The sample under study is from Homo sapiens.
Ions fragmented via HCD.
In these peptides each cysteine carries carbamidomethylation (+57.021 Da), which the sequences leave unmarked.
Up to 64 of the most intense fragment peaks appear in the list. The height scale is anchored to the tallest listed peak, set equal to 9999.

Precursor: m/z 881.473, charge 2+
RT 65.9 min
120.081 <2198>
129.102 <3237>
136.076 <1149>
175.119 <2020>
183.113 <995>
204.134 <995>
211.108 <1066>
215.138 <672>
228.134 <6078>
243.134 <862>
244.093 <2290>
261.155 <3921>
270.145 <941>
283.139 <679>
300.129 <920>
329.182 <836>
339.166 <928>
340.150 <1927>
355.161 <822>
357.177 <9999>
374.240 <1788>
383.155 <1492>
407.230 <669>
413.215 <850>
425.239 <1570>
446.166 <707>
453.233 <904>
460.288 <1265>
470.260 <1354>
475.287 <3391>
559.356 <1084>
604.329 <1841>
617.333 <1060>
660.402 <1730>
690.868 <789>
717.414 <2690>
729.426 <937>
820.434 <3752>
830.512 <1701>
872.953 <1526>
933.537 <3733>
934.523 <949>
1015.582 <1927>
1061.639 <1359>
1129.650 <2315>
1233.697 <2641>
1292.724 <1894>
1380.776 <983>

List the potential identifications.
#1 LNELYNGQILETIGGK	secure, 99%

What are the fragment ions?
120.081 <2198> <?>
129.102 <3237> <y1-H2O+>
136.076 <1149> <immonium Y>
175.119 <2020> <?>
183.113 <995> <?>
204.134 <995> <y2+>
211.108 <1066> <b2-NH3+>
215.138 <672> <internal TI>
228.134 <6078> <b2+>
243.134 <862> <internal EL>
244.093 <2290> <internal NE>
261.155 <3921> <y3+>
270.145 <941> <?>
283.139 <679> <?>
300.129 <920> <internal NGQ>
329.182 <836> <a3+>
339.166 <928> <b3-H2O+>
340.150 <1927> <b3-NH3+>
355.161 <822> <?>
357.177 <9999> <b3+>
374.240 <1788> <y4+>
383.155 <1492> <?>
407.230 <669> <?>
413.215 <850> <internal NGQI>
425.239 <1570> <?>
446.166 <707> <?>
453.233 <904> <b4-NH3+>
460.288 <1265> <?>
470.260 <1354> <b4+>
475.287 <3391> <y5+>
559.356 <1084> <?>
604.329 <1841> <y6+>
617.333 <1060> <?>
660.402 <1730> <?>
690.868 <789> <?>
717.414 <2690> <y7+>
729.426 <937> <?>
820.434 <3752> <?>
830.512 <1701> <?>
872.953 <1526> <precursor-NH3++>
933.537 <3733> <?>
934.523 <949> <?>
1015.582 <1927> <y10+>
1061.639 <1359> <?>
1129.650 <2315> <?>
1233.697 <2641> <?>
1292.724 <1894> <?>
1380.776 <983> <?>